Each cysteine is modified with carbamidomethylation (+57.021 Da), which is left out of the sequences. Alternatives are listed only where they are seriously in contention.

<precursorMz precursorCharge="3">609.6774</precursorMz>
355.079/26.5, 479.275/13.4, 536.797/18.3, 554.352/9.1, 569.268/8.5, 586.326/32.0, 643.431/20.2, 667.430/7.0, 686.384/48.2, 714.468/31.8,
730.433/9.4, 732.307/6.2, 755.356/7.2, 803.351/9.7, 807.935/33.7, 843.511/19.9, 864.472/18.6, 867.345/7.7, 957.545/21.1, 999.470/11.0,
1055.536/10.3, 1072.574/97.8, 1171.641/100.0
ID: VLGWSIVDNEAGGLKIR (almost certain)
Formula: C82H135N23O24 | Explained intensity: 82% | Bond coverage: 9 of 16 | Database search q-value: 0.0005 | Neutral mass: 1826.010 Da
Peak annotations: {"y6": 643.43, "y7": 714.47, "y8": 843.51, "y9": 957.55, "y9++": 479.28, "y10": 1072.57, "y10++": 536.80, "y11": 1171.64, "y11++": 586.33, "y13++": 686.38, "y15++": 807.94, "y16++": 864.47, "y10-NH3": 1055.54}

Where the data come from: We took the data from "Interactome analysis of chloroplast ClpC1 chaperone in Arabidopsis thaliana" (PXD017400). Species: Arabidopsis thaliana. Conditions of this sample: material: rosette leaf, StrepTactin affinity eluate. Enzyme: trypsin. Run on Q Exactive.